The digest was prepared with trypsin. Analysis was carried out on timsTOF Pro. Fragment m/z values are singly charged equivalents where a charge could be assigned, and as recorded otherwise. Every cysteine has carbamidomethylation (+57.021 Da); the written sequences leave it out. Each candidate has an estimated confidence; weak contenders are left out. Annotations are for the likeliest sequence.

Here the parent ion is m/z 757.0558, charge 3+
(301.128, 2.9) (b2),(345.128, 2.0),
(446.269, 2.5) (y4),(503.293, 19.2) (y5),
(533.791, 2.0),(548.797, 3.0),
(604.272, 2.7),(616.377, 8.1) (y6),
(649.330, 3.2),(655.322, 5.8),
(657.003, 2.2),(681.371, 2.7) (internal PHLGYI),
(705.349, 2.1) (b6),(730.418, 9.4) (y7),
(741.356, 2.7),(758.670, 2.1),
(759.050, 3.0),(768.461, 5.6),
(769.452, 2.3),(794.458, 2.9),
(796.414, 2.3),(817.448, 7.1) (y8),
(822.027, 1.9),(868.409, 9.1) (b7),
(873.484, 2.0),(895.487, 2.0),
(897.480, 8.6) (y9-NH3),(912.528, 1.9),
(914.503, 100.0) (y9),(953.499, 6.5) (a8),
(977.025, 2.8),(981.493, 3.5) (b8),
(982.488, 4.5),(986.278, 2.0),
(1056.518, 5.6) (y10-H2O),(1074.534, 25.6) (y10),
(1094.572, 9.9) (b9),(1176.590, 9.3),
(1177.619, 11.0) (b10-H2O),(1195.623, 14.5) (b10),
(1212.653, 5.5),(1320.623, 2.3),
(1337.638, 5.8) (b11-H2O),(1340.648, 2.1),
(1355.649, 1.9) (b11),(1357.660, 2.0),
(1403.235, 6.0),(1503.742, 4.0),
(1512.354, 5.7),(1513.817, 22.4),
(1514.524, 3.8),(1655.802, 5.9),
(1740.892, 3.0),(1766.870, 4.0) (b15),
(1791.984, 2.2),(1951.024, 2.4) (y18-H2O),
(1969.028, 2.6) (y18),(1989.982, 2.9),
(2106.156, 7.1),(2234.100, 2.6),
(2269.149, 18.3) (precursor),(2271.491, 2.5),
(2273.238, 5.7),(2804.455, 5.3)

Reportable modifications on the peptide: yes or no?
No modification to report.

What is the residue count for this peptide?
Residues: 20.

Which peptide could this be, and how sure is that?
{"WNPHLGYILTCPSNLGTGLR": "99%"}

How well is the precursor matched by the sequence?
Expected m/z 757.0564; deviation -0.8 ppm.

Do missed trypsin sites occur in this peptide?
No.

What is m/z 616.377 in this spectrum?
m/z 616.377: y6, the last 6 residues (LGTGLR), charge 1+.